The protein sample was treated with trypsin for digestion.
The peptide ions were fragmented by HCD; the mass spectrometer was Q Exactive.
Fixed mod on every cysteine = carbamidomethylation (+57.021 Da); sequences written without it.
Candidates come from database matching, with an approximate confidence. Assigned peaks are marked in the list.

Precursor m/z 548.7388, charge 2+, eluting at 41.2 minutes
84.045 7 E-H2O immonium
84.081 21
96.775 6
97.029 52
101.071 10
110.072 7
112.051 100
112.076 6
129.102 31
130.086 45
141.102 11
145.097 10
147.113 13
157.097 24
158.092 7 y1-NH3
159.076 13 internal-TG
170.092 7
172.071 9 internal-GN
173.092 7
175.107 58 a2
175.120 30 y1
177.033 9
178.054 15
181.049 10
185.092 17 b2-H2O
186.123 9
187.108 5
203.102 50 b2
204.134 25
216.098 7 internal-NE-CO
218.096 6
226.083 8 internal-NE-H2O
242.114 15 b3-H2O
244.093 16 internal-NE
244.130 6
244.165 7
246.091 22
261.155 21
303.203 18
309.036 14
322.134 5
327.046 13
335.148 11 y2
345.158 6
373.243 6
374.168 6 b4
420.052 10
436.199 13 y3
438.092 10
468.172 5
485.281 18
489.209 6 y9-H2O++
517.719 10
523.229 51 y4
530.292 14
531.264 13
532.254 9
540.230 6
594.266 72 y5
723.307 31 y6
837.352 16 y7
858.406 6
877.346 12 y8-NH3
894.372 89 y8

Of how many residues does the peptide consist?
10 residues long.

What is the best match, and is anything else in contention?
TTGNEASTCR (secure)